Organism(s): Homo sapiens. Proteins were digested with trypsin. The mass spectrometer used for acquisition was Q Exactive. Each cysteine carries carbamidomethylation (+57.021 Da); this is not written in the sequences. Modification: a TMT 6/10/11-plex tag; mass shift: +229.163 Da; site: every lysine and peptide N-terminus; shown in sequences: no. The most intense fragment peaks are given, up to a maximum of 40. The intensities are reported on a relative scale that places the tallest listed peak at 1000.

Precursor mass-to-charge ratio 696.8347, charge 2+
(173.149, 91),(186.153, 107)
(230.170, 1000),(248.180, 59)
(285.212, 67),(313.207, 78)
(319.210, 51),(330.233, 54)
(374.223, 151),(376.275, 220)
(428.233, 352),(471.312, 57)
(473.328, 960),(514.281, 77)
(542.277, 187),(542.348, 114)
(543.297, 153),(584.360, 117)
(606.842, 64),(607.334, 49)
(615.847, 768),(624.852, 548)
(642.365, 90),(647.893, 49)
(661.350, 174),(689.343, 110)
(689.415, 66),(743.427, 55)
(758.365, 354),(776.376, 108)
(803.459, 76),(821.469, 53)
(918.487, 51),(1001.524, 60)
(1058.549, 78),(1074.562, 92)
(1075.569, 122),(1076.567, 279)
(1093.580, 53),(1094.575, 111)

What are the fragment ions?
230.170 -> cleaved tag, 376.275 -> y1, 428.233 -> b2-CH4SO, 473.328 -> y2, 542.277 -> b3-CH4SO, 542.348 -> y3-H3PO4, 689.343 -> b4-CH4SO, 689.415 -> y4-H3PO4, 803.459 -> y5-H3PO4, 918.487 -> y6-H3PO4

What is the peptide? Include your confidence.
M[+15.9949]DNFS[+79.9663]PK (confident, 99%)

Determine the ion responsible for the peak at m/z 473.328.
What appears at m/z 473.328 is y2, namely the last 2 residues (PK), charge 1+.

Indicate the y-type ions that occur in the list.
y1 and y2.

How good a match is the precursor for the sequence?
A theoretical m/z of 696.8354 puts the error at -1.0 ppm.

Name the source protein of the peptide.
E3 ubiquitin-protein ligase Topors (TOPORS, Q9NS56), residues 77 to 83.